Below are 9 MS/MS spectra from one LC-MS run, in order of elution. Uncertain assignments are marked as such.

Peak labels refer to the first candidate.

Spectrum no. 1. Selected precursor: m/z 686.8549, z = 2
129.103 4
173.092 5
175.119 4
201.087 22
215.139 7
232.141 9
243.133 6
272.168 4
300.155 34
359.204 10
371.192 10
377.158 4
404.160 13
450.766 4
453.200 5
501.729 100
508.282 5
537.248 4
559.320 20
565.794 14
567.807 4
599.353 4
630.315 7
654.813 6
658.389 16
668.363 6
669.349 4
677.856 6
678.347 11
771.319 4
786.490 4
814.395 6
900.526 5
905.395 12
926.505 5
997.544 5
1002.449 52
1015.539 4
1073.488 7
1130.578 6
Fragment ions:
* 175.119 = y(1)
* 272.168 = y(2)
* 359.204 = y(3)
* 559.320 = y(5)
* 658.389 = y(6)
* 786.490 = y(7)
* 900.526 = y(8)
* 450.766 = y(8)^2
* 508.282 = y(9)^2
* 1130.578 = y(10)
* 565.794 = y(10)^2
* 630.315 = y(11)^2
* 243.133 = b(2)
* 814.395 = b(7)
* 997.544 = y(9)-18
* 215.139 = a(2)
* 677.856 = p-18^2
* 678.347 = p-17^2
Best candidate: LEDDNKVTVSPR
Certainty: confident, 99%
Theoretical neutral mass: 1371.6994 Da

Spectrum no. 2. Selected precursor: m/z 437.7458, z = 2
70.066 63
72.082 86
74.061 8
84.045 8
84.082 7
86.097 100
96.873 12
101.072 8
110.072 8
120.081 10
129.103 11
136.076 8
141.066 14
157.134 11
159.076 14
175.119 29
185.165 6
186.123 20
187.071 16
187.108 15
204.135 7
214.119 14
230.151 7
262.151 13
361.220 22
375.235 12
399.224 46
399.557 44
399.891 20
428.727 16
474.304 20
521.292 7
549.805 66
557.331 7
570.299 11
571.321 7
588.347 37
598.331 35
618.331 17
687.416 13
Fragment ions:
* 175.119 = y(1)
* 262.151 = y(2)
* 361.220 = y(3)
* 474.304 = y(4)
* 588.347 = y(5)
* 687.416 = y(6)
* 187.071 = b(2)
* 571.321 = y(5)-17
* 159.076 = a(2)
* 428.727 = p-17^2
* 186.123 = int. VN-28
* 187.108 = int. VS
* 214.119 = int. VN
* 72.082 = immonium V
* 86.097 = immonium L/I
Best candidate: ADVNLVSR via the M+1 peak
Certainty: confident, 99%
Theoretical neutral mass: 872.4716 Da

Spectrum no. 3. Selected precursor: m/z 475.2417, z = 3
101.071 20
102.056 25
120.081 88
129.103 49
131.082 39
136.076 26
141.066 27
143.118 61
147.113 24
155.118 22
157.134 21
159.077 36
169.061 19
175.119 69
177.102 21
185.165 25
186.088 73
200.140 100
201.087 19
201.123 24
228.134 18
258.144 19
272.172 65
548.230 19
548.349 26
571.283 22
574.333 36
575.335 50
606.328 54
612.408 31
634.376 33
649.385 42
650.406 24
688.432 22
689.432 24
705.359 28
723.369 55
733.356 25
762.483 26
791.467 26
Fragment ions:
* 147.113 = y(1)
* 705.359 = y(6)
* 258.144 = b(2)
* 571.283 = b(7)
* 129.103 = y(1)-18
* 101.071 = immonium Q
* 102.056 = immonium E
* 120.081 = immonium F
Best candidate: KEAGGAGFQDAMLK via the M+1 peak
Certainty: leaning, 70%

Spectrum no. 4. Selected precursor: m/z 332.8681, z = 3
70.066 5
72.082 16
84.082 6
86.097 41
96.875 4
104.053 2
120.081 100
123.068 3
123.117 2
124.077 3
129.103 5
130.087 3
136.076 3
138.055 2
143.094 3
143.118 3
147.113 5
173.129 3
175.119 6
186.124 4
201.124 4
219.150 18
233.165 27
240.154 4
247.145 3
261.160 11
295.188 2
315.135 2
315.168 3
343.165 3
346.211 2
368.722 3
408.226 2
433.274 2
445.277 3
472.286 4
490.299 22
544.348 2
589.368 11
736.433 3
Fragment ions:
* 147.113 = y(1)
* 433.274 = y(3)
* 490.299 = y(4)
* 589.368 = y(5)
* 295.188 = y(5)^2
* 736.433 = y(6)
* 368.722 = y(6)^2
* 261.160 = b(2)
* 408.226 = b(3)
* 129.103 = y(1)-18
* 130.087 = y(1)-17
* 472.286 = y(4)-18
* 233.165 = a(2)
* 219.150 = int. FV-28
* 247.145 = int. FV
* 72.082 = immonium V
* 84.082 = immonium K-17
* 86.097 = immonium L/I
* 120.081 = immonium F
Best candidate: FLFVGTK[Carbamidomethyl]K
Certainty: leaning, 75%

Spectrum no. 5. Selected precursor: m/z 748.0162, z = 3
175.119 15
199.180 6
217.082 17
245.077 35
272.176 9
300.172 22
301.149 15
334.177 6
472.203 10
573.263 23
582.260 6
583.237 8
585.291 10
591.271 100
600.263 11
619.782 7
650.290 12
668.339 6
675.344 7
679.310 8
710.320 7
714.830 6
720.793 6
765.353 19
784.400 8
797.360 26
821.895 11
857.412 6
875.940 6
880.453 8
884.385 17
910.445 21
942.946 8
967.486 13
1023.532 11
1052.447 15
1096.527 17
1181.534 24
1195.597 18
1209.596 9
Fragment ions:
* 175.119 = y(1)
* 573.263 = y(5)
* 710.320 = y(6)
* 797.360 = y(7)
* 884.385 = y(8)
* 679.310 = y(12)^2
* 714.830 = y(13)^2
* 765.353 = y(14)^2
* 821.895 = y(15)^2
* 857.412 = y(16)^2
* 942.946 = y(18)^2
* 245.077 = b(2)
* 600.263 = b(6)
* 1181.534 = y(10)-18
* 591.271 = y(10)-18^2
* 619.782 = y(11)-18^2
* 583.237 = b(6)-17
* 217.082 = a(2)
Best candidate: DELGNAITATGW[Oxidation]LSSHPEGDR
Certainty: leaning, 70%

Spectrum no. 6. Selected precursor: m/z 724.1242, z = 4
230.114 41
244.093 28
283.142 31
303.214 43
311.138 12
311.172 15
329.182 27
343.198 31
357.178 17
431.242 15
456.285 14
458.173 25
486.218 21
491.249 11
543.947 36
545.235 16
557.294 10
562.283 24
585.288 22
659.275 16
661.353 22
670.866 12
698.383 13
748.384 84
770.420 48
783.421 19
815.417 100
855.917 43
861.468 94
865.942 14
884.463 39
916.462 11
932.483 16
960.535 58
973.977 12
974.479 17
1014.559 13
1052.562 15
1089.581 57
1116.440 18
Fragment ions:
* 303.214 = y(2)
* 815.417 = y(14)^2
* 543.947 = y(14)^3
* 865.942 = y(15)^2
* 916.462 = y(16)^2
* 973.977 = y(17)^2
* 230.114 = b(2)
* 343.198 = b(3)
* 456.285 = b(4)
* 783.421 = y(14)-64^2
* 884.463 = y(16)-64^2
* 311.172 = int. EKA-18
* 329.182 = int. EKA
* 491.249 = int. LETF
* 974.479 = y(17)^2+i
Best candidate: TQLILETFDTTPQM[Oxidation]TVDVEKAPDKR via the M+1 peak
Certainty: fairly confident, 85%
Theoretical neutral mass: 2891.4586 Da

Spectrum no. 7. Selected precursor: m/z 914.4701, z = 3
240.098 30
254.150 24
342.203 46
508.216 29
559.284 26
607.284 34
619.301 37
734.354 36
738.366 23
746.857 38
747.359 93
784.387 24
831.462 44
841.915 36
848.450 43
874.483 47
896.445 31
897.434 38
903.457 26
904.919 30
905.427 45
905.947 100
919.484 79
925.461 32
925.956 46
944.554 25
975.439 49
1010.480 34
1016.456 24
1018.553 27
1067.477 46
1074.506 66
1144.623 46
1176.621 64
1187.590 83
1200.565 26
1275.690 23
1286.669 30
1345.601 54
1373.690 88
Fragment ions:
* 848.450 = y(8)
* 919.484 = y(9)
* 1018.553 = y(10)
* 1176.621 = y(12)
* 1275.690 = y(13)
* 874.483 = b(7)
* 925.461 = y(17)-18^2
* 925.956 = y(17)-17^2
Best candidate: IKRPESYW[Oxidation]FNEVGTVASIDTSGIR
Certainty: doubtful, 35%

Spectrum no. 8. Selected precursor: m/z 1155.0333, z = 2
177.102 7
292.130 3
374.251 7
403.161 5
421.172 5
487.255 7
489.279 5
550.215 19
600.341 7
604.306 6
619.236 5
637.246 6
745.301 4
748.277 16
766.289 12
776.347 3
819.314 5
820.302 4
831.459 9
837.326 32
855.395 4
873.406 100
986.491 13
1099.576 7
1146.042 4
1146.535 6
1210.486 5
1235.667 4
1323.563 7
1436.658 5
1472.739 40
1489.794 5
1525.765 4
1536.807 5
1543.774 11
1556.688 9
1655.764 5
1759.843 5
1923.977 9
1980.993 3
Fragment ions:
* 374.251 = y(3)
* 489.279 = y(4)
* 604.306 = y(5)
* 776.347 = y(7)
* 873.406 = y(8)
* 986.491 = y(9)
* 1099.576 = y(10)
* 1472.739 = y(13)
* 1543.774 = y(14)
* 1759.843 = y(16)
* 292.130 = b(2)
* 421.172 = b(3)
* 550.215 = b(4)
* 637.246 = b(5)
* 766.289 = b(6)
* 837.326 = b(7)
* 1210.486 = b(10)
* 1323.563 = b(11)
* 1436.658 = b(12)
* 855.395 = y(8)-18
* 1525.765 = y(14)-18
* 403.161 = b(3)-18
* 619.236 = b(5)-18
* 748.277 = b(6)-18
* 819.314 = b(7)-18
* 177.102 = a(1)
* 487.255 = int. PFEL
* 600.341 = int. PFELI
Best candidate: [Carbamidomethyl]-FSEESEAPFELIPGDDDARK
Certainty: leaning, 65%

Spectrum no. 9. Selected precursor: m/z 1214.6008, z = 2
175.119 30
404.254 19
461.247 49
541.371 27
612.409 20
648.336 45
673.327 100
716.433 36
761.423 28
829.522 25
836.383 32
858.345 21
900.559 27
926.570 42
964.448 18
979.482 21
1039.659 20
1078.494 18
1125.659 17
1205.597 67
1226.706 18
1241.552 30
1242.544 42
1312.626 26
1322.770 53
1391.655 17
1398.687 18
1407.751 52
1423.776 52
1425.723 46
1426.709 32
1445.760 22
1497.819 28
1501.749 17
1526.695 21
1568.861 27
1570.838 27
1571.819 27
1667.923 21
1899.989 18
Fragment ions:
* 404.254 = y(4)
* 829.522 = y(8)
* 926.570 = y(9)
* 1039.659 = y(10)
* 1423.776 = y(14)
* 1570.838 = y(15)
* 858.345 = b(7)
* 1205.597 = p-18^2
Best candidate: ELLDSYDFPGDDIPVVQVSGLK plus a sodium ion in place of a proton (+21.982 Da), site not determined
Certainty: tentative, 40%

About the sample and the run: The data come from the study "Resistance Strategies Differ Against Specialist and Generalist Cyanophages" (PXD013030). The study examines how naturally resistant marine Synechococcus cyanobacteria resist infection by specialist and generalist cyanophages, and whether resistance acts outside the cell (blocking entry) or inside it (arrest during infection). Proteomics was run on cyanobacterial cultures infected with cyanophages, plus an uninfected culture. Recorded for this sample: organism: Synechococcus; treatment: cyanophage infection. The digestion used trypsin. Mass spectrometer Q Exactive, fragmentation HCD.